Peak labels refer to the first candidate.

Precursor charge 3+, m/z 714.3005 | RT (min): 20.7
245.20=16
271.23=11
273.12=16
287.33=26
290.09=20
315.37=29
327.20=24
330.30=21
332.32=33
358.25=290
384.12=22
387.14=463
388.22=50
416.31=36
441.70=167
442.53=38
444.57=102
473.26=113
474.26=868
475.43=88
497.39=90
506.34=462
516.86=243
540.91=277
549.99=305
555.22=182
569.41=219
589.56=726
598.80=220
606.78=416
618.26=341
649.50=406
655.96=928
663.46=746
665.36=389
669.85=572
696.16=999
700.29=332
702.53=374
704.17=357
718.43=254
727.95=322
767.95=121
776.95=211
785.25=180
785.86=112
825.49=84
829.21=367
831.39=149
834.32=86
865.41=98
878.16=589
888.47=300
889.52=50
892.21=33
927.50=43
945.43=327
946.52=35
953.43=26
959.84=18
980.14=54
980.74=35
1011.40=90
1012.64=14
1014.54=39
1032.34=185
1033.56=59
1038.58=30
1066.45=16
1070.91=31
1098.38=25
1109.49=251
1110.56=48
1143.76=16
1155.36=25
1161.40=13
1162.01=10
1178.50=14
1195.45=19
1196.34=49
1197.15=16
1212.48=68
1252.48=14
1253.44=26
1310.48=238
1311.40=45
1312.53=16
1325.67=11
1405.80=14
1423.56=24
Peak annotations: 387.14 [y3], 474.26 [y4], 718.43 [y6], 831.39 [y7], 416.31 [y7(2+)], 888.47 [y8], 945.43 [y9], 473.26 [y9(2+)], 516.86 [y10(2+)], 696.16 [y13(2+)], 287.33 [b1], 358.25 [b2], 865.41 [b6], 1109.49 [b8], 555.22 [b8(2+)], 598.80 [b9(2+)], 1253.44 [b10], 1310.48 [b11], 655.96 [b11(2+)], 1423.56 [b12], 776.95 [b13(2+)], 834.32 [b14(2+)], 878.16 [b15(2+)], 700.29 [y6-H2O], 927.50 [y9-H2O], 1014.54 [y10-H2O], 1011.40 [b8-H3PO4], 549.99 [b9-H3PO4(2+)], 618.26 [b10-H2O(2+)], 1212.48 [b11-H3PO4], 606.78 [b11-H3PO4(2+)], 1325.67 [b12-H3PO4], 663.46 [b12-H3PO4(2+)], 727.95 [b13-H3PO4(2+)], 767.95 [b13-H2O(2+)], 785.25 [b14-H3PO4(2+)], 825.49 [b14-H2O(2+)], 829.21 [b15-H3PO4(2+)], 330.30 [a2], 388.22 [y3 13C], 475.43 [y4 13C], 889.52 [y8 13C], 946.52 [y9 13C], 1110.56 [b8 13C], 1311.40 [b11 13C]
Peptide call: (tmt)-GAPS(ph)QDDESGGIEDSPDR
Estimated probability: 0.99
PTMs: a TMT 6/10/11-plex tag on the N-terminus and phosphorylation on S4
Molecular formula: C79[13C]4H131N23[15N]O40P
Monoisotopic mass: 2139.8797 Da
Share of listed intensity explained: 67%
Stretches of unproven order: P3-Q5, D7-E8, P16-R18

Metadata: Species: Homo sapiens. Conditions of this sample: strain: ALL-5 primary acute lymphoblastic leukemia cells; material: cells (G1 phase, elutriated); health: acute lymphoblastic leukemia; medium: Iscove's Modified Dulbecco's Medium with supplements; extract: phosphopeptide enriched (TiO2 and Fe-NTA). Peptides were produced with trypsin as the protease. Acquisition was done on Orbitrap Fusion Lumos. Fragment masses are of low resolution, good to about 0.5 m/z.